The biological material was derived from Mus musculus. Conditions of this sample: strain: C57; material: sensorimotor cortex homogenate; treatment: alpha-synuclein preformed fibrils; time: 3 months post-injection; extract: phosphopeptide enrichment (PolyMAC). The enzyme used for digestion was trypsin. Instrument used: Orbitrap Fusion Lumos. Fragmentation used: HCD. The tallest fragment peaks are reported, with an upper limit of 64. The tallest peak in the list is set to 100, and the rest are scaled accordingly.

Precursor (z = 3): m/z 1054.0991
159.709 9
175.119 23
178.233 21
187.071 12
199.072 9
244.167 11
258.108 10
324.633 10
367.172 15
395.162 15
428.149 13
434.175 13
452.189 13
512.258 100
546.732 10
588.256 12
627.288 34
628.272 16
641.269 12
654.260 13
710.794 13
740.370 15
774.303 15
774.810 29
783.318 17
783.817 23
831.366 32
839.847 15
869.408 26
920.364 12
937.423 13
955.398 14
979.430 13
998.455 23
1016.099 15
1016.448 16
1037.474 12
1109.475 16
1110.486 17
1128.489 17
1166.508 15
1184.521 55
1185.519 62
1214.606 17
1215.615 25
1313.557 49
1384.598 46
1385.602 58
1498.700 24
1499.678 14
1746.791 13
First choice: EAGHGPGKDEMT[+79.9663]DEELAEGEEEIDHAER
Assignment confidence: 99%
Mass error: +4.5 ppm; Bond coverage: 12 of 27; Protein's organism: Mus musculus; Observed mass: 3159.275 Da; Residues whose order the peaks leave open: E1-G3, H4-G5, P6-M11, T12-L16, G19-E20, H25-E27
Peak identities:
175.119	y1
512.258	y4
627.288	y5
740.370	y6
869.408	y7
998.455	y8
1184.521	y10
1313.557	y11
1384.598	y12
258.108	b3
452.189	b5
1109.475	b11
1166.508	y10-18
434.175	b5-18
588.256	b7-18
831.366	b9-18
783.318	b15-98(2+)
839.847	b16-98(2+)
187.071	int EG
783.817	b15-98(2+) isotope
1110.486	b11 isotope
1185.519	y10 isotope
1385.602	y12 isotope